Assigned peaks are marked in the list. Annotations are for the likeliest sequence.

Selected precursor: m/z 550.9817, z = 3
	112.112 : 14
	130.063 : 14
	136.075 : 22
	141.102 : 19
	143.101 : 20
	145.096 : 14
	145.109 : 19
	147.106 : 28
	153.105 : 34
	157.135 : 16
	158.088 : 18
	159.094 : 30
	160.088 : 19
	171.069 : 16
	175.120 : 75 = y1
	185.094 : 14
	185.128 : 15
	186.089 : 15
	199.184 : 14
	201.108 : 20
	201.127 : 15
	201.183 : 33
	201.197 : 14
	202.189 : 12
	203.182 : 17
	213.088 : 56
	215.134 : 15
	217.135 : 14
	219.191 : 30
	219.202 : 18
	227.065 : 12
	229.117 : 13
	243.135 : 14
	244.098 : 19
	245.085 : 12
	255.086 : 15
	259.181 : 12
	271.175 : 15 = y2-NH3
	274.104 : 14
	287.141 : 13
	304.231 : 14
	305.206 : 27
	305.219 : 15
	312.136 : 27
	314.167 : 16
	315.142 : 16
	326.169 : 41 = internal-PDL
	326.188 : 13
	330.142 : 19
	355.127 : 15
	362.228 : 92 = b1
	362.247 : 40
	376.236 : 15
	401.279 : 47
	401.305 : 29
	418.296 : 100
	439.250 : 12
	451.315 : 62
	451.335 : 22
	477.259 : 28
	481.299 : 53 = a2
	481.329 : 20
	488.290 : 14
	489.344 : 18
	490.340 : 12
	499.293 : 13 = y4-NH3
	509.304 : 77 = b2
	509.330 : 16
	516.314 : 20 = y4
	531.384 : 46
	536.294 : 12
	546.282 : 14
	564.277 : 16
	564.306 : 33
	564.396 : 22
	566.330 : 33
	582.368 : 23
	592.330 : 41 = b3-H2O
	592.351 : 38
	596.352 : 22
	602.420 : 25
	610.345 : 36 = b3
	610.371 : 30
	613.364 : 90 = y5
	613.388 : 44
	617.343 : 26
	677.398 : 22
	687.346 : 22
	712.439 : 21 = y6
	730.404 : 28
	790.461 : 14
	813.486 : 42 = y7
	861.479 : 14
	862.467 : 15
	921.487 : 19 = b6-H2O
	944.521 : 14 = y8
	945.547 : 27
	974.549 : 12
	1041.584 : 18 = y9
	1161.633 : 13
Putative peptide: [+304.2054]-GFTPMTVPDLLR - 99%
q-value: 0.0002; Protein match: serine--tRNA ligase (TCF25, A0ABI8A7D8); Location: 480-491; Species: Felis catus; Neutral mass: 1649.923 Da; Residues the ladder does not order: D9-L11

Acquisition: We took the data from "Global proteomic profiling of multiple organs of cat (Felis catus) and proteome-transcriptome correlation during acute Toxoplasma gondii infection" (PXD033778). Sampled organism(s): Felis catus. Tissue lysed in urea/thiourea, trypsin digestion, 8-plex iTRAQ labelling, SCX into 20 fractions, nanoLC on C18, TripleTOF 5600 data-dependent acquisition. Recorded for this sample: time: 7 days post-infection. Protease for the digest: trypsin. MS instrument: TripleTOF 5600.